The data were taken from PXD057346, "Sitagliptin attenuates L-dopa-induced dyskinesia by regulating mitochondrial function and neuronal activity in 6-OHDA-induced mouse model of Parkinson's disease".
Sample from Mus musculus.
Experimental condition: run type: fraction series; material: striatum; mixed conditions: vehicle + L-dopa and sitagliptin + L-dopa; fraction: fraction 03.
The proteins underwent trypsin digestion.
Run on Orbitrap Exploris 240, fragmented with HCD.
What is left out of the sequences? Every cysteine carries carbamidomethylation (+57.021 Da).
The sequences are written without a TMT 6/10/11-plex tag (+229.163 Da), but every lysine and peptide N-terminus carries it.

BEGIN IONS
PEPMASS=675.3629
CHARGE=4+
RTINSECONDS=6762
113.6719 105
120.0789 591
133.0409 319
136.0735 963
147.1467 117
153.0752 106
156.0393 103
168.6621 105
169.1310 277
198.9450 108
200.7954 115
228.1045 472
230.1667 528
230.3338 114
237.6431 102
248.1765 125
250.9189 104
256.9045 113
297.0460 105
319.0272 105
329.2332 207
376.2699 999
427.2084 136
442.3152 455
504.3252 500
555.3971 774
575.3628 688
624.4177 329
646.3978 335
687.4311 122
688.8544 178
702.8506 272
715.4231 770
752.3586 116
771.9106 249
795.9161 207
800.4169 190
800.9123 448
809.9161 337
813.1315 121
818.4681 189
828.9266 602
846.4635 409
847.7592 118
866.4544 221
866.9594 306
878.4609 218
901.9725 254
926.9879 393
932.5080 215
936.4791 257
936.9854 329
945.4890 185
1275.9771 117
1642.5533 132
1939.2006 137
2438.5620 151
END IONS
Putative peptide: VLICMPVGGPELTLASYAAQK plus a sodium ion in place of a proton (+21.982 Da), site not determined (fairly confident)
From protein: Phosphatase and actin regulator 1 (Phactr1, Q2M3X8); Precursor neutral mass: 2697.422 Da
Annotated peaks:
mz,ion
376.2699,y1
504.3252,y2
575.3628,y3
646.3978,y4
771.9106,y12++
800.4169,y13++
828.9266,y14++
878.4609,y15++
926.9879,y16++
329.2332,b1
442.3152,b2
555.3971,b3
715.4231,b4
846.4635,b5
687.4311,a4
818.4681,a5
133.0409,imm. C(cam)
136.0735,imm. Y
230.1667,cleaved tag